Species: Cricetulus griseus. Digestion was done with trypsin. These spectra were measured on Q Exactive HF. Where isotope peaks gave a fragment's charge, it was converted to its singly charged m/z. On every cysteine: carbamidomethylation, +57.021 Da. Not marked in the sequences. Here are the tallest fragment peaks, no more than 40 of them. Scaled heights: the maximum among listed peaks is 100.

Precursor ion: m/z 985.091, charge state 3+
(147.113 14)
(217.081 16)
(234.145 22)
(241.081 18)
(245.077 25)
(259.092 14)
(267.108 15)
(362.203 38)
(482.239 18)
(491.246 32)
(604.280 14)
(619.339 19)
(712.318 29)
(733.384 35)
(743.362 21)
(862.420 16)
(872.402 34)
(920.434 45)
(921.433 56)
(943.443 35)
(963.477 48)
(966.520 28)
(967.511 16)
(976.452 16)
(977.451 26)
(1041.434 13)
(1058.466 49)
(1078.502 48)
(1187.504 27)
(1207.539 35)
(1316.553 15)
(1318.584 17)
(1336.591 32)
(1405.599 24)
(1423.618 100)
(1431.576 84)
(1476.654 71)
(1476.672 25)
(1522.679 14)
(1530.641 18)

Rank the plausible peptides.
KVEEEQEADEEDVSEEDTENKEGASK
Estimated probability: 0.99
Close rivals: nothing close

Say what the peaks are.
1423.618 is y13 | 1431.576 is b12 | 1058.466 is b9 | 963.477 is y9 | 1078.502 is y10 | 362.203 is y4 | 1207.539 is y11 | 733.384 is y7 | 943.443 is b8 | 872.402 is b7 | 1336.591 is y12 | 491.246 is y5 | 712.318 is y13²⁺ | 1187.504 is b10 | 245.077 is int DE | 1405.599 is y13-H2O | 234.145 is y2 | 743.362 is b6 | 619.339 is y6 | 1530.641 is b13 | 482.239 is y9²⁺ | 241.081 is int EE-H2O | 1318.584 is y12-H2O | 217.081 is int SE | 862.420 is y8 | 1316.553 is b11 | 147.113 is y1 | 259.092 is int EE | 604.280 is y11²⁺ | 1522.679 is y14 | 1041.434 is y19²⁺